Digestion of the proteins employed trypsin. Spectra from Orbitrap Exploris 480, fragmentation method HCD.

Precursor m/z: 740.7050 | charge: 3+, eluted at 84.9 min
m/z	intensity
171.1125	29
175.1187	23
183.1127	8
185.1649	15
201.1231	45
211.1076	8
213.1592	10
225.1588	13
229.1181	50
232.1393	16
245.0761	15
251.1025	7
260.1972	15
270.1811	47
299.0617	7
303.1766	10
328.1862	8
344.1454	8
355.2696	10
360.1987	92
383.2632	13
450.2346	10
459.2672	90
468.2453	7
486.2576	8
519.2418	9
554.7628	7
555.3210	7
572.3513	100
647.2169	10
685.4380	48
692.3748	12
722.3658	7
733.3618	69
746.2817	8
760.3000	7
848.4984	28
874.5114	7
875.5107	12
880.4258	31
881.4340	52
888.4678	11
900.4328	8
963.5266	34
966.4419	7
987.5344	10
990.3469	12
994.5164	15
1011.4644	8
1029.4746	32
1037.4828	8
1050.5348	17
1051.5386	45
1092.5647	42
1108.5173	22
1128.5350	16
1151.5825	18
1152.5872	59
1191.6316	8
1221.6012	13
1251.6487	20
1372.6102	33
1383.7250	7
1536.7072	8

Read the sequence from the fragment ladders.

Neutral precursor mass: 2219.093 Da, from m/z 740.7050 at charge 3+.

y-ion series, C-terminus onward, starting at 19.018 (water plus a proton):
y1 175.1187: +156.1009 = R
y2 303.1766: +128.0579 = Q
y3 360.1987: +57.0221 = G
y4 459.2672: +99.0685 = V
y5 572.3513: +113.0841 = L/I
y6 685.4380: +113.0867 = L/I
y7 848.4984: +163.0604 = Y
y8 963.5266: +115.0282 = D
y9 1092.5647: +129.0381 = E
y10 1191.6316: +99.0669 = V
Remainder from the last y ion to MH+: 1028.47 = an unassigned stretch

We read the b series from the N-terminus, starting from a proton (1.007):
b2 171.1125: +170.1052 = perhaps A + V, or G + L/I (order unknown)
b3 270.1811: +99.0686 = V
b4 383.2632: +113.0821 = L/I
b ion 900.4328: +517.1696 = an unassigned stretch
b ion 1029.4746: +129.0418 = E
b ion 1128.5350: +99.0604 = V
b ion 1372.6102: +244.0752 = perhaps D + E, or M(+15.99) + P (order unknown)

What the steps support is (170.1052 Da)VL(517.1696 Da)EVEDYLLVGQR; they leave the rest open. I and L are not distinguished.

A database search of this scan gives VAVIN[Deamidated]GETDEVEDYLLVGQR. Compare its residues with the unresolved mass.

Gap 170.1052 -> VA (170.106)
Gap 517.1696 -> N[Deamidated]GETD (517.166)
The whole peptide comes to 2219.096 Da, against 2219.093 measured.

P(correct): 90%
Fragment ions: 171.11 (b2) | 175.12 (y1) | 185.16 (int. VI-CO) | 201.12 (int. IN[Deamidated]-CO) | 213.16 (int. VI) | 229.12 (int. IN[Deamidated]) | 245.08 (int. DE) | 270.18 (b3) | 303.18 (y2) | 328.19 (int. VIN[Deamidated]) | 344.15 (int. DEV) | 355.27 (a4) | 360.20 (y3) | 383.26 (b4) | 459.27 (y4) | 572.35 (y5) | 685.44 (y6) | 848.50 (y7) | 900.43 (b9) | 963.53 (y8) | 1011.46 (b10-H2O) | 1029.47 (b10) | 1092.56 (y9) | 1128.54 (b11) | 1191.63 (y10) | 1372.61 (b13)